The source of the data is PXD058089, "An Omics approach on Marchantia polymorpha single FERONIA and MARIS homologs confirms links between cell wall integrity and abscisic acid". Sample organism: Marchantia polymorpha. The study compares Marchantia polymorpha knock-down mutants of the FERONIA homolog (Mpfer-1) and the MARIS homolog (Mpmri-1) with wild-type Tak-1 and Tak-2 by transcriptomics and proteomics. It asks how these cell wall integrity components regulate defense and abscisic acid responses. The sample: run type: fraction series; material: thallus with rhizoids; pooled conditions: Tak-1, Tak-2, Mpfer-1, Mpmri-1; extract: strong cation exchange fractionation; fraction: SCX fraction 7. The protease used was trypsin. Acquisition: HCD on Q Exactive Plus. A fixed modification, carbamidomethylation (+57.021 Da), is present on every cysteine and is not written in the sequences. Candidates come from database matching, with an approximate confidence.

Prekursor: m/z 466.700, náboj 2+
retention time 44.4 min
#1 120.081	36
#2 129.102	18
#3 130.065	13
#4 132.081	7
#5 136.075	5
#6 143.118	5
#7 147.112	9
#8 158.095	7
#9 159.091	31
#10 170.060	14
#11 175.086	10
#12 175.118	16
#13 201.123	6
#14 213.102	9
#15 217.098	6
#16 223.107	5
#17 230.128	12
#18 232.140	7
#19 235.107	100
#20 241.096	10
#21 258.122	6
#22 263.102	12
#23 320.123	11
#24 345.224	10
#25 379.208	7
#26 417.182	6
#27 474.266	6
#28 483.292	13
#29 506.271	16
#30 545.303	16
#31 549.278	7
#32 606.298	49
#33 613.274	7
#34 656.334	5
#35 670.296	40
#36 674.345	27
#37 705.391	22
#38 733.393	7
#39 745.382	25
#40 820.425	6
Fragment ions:
175.12	y(1)
379.21	y(3)
613.27	y(5)
670.30	y(6)
263.10	b(2)
320.12	b(3)
549.28	y(5)-CH4SO
606.30	y(6)-CH4SO
235.11	a(2)
120.08	imm. F
Proposed peptides:
1. DFGM[+15.9949]SGFR (high)
Formula: C40H57N11O13S; Monoisotopic mass: 931.3858 Da; Intensity explained: 45%; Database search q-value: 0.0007